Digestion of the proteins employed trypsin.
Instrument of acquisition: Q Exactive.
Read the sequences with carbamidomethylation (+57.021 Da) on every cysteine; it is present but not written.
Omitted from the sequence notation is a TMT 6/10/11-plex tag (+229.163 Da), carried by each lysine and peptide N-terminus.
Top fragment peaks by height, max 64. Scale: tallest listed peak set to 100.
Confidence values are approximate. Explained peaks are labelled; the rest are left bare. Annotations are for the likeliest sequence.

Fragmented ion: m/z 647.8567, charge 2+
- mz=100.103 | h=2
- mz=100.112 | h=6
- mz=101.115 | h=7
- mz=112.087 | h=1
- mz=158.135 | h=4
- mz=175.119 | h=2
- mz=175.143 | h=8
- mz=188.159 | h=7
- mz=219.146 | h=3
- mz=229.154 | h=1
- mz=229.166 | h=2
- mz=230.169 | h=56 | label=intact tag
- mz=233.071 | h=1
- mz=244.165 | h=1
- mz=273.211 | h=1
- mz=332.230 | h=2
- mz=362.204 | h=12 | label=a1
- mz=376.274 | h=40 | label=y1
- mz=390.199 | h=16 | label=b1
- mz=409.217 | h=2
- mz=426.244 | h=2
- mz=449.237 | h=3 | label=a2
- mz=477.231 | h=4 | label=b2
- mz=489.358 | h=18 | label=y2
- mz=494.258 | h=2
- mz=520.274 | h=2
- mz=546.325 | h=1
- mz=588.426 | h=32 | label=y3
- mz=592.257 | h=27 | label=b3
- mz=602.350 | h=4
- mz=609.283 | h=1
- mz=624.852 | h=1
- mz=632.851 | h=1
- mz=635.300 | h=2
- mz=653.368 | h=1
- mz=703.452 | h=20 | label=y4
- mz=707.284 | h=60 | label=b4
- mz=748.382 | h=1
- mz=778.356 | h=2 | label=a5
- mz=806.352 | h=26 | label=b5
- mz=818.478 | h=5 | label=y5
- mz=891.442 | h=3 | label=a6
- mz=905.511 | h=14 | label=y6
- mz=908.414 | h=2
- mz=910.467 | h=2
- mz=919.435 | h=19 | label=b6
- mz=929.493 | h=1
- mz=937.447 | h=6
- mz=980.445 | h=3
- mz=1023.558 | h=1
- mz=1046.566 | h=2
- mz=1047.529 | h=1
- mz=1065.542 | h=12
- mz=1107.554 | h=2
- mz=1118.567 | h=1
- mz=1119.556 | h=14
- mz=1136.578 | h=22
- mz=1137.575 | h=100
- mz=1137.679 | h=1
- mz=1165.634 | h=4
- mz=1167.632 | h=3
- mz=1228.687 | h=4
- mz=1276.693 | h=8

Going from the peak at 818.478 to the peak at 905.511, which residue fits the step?
The distance between the peaks is 87.033, which fits the residue mass of serine (S), 87.032.

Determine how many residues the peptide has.
7 residues in total.

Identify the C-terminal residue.
That is lysine (K).

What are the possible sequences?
{"CSDDVIK": "secure"}

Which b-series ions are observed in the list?
b1, b2, b3, b4, b5 and b6.

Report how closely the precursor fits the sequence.
Computed m/z 647.8575, giving -1.2 ppm error.

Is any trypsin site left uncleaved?
No missed cleavages.

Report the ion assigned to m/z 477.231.
The ion at m/z 477.231 is b2, corresponding to the first 2 residues (CS), charge 1+.